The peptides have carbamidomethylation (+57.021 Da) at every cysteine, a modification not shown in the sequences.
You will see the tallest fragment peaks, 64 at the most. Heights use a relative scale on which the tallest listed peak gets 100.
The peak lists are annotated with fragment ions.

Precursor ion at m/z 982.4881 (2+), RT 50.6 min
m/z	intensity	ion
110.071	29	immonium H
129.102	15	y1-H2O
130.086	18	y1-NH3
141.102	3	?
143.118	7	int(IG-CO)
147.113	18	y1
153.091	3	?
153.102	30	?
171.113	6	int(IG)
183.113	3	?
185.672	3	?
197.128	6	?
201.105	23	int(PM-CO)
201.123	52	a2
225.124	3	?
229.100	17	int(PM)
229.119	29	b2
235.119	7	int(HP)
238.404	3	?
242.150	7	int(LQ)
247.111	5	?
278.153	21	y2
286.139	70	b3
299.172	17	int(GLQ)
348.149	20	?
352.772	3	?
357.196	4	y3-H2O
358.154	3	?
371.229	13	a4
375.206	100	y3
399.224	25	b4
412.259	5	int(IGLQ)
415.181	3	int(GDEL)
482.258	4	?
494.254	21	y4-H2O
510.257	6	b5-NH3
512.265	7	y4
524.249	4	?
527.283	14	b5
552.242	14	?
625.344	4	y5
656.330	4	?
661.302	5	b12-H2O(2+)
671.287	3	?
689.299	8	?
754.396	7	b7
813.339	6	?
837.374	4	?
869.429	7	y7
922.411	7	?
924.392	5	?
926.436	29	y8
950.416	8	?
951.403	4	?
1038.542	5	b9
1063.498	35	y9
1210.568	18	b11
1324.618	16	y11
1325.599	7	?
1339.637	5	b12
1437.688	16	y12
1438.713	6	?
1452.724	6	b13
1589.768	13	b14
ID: DIGLQINFHGDELHPMK
Confidence: 99%
Modifications: none
Chemical formula: C87H134N24O26S
Theoretical neutral mass: 1962.9622 Da
Precursor error: -0.3 ppm
Backbone bonds with an ion: 15 of 16
Protein: Probable imidazolonepropionase (AMDHD1, Q96NU7)
Location: 252-268
Protein's organism: Homo sapiens
Observed mass: 1962.962 Da

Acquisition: The sample was taken from Homo sapiens. The proteins were cleaved with trypsin. Peptides were fragmented with HCD.